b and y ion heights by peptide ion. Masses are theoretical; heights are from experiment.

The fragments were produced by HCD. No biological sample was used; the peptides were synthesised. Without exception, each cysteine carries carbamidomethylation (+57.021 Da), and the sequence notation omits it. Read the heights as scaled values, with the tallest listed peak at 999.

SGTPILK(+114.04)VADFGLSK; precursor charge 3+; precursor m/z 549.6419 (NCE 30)
145.061 100 b2+
147.113 60 y1+
234.145 150 y2+
246.108 250 b3+
347.229 40 y3+
404.250 130 y4+
418.729 30 y8++
456.245 40 b5+
539.798 180 y9++
551.319 410 y5+
569.329 60 b6+
596.340 190 y10++
652.882 40 y11++
666.346 370 y6+
701.409 999 y12++
737.383 659 y7+
751.932 50 y13++
811.467 90 b7+
836.451 390 y8+
1078.589 90 y9+
1191.673 120 y10+
1304.757 20 y11+

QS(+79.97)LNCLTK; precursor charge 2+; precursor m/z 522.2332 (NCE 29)
147.113 599 y1+
248.160 839 y2+
296.064 40 b2+
318.163 30 y5++
361.245 260 y3+
521.275 629 y4+
523.191 50 b4+
635.318 999 y5+
748.402 220 y6+
915.401 120 y7+

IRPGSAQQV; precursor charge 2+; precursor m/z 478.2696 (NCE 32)
118.086 130 y1+
246.145 130 y2+
256.153 20 b5++
270.192 549 b2+
291.672 130 b6++
355.701 260 b7++
419.730 150 b8++
424.267 40 b4+
511.299 220 b5+
582.336 729 b6+
686.347 230 y7+
710.394 999 b7+
838.453 220 b8+
842.448 30 y8+

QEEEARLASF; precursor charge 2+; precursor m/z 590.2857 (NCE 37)
166.086 999 y1+
253.118 609 y2+
258.108 120 b2+
324.155 20 y3+
372.170 10 b6++
387.151 30 b3+
437.239 10 y4+
464.230 30 b8++
507.746 310 b9++
593.341 190 y5+
664.378 719 y6+
743.332 40 b6+
793.420 539 y7+
856.416 10 b7+
922.463 809 y8+
927.453 20 b8+
1051.505 210 y9+